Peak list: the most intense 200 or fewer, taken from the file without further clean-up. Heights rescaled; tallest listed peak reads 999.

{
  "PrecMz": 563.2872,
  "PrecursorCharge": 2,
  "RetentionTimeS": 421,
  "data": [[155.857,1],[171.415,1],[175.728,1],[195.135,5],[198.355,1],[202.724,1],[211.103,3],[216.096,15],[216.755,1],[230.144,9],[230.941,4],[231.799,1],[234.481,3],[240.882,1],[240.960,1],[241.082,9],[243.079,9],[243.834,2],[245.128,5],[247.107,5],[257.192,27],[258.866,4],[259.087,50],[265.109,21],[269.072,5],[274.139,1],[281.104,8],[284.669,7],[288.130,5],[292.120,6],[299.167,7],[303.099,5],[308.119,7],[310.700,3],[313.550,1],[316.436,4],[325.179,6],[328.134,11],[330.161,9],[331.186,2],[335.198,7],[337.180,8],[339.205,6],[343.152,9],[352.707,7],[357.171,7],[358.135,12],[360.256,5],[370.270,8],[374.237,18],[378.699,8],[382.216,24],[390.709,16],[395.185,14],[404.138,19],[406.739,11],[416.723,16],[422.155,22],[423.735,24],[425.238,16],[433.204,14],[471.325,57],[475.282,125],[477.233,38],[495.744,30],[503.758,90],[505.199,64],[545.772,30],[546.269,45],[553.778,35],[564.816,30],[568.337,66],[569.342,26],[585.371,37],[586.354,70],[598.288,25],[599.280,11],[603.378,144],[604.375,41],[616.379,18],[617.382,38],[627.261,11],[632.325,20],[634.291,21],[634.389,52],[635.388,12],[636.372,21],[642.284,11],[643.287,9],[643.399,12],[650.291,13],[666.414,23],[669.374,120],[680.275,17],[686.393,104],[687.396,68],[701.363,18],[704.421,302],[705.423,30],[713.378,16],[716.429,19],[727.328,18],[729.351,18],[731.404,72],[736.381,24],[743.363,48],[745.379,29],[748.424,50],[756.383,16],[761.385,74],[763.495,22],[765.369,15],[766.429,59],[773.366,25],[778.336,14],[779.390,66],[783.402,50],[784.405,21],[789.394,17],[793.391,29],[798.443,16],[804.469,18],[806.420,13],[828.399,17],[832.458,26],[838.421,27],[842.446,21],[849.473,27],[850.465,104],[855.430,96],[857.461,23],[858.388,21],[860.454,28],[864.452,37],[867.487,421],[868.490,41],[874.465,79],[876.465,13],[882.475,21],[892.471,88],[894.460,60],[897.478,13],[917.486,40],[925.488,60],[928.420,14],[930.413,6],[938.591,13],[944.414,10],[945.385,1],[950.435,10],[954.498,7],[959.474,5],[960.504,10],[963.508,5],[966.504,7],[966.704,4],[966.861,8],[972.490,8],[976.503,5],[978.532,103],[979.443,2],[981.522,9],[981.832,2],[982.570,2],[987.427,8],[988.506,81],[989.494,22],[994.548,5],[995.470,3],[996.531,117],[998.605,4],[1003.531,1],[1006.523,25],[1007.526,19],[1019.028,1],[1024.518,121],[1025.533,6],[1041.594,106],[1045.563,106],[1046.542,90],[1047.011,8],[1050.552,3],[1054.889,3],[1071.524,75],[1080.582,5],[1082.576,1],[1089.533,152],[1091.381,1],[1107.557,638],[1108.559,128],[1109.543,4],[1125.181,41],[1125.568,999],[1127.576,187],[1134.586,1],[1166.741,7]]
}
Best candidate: EEYTKKLNT (0.99)
Chemical formula: C49H80N12O18
Calculated monoisotopic mass: 1124.5714 Da
Precursor mass error: -10.2 ppm
Intensity explained: 44%
Backbone bonds with an ion: 8 of 8
Source protein: Apolipoprotein A-I (APOA1, P02647)
Residues: 258-266
Taxon: Homo sapiens
Residues whose order the peaks leave open: none
Ions assigned: 216.10 y2-H2O, 241.08 b2-H2O, 259.09 b2, 330.16 y3-NH3, 352.71 y6^2, 404.14 b3-H2O, 422.16 b3, 425.24 y7-H2O^2, 471.33 int. TKKL, 475.28 y4, 503.76 b8^2, 505.20 b4-H2O, 585.37 y5-H2O, 586.35 y5-NH3, 603.38 y5, 604.38 y5 isotope, 704.42 y6, 705.42 y6 isotope, 761.39 b6-H2O, 779.39 b6, 849.47 y7-H2O, 850.47 y7-NH3, 867.49 y7, 868.49 y7 isotope, 874.47 b7-H2O, 892.47 b7, 978.53 y8-H2O, 988.51 b8-H2O, 989.49 b8-NH3, 996.53 y8, 1006.52 b8, 1007.53 b8 isotope, 1125.57 precursor

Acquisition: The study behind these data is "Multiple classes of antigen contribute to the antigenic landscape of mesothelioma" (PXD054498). In terms of species, the sample is from Homo sapiens. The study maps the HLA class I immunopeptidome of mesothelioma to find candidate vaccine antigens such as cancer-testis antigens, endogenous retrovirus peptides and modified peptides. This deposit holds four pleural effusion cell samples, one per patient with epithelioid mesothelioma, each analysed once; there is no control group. Sample conditions: material: pleural effusion cells; clinical group: epithelioid malignant pleural mesothelioma; extract: HLA class I peptides (W6/32 immunoprecipitation). Digestion: none; peptides measured without protease treatment. Acquisition instrument: Bruker Daltonics timsTOF series.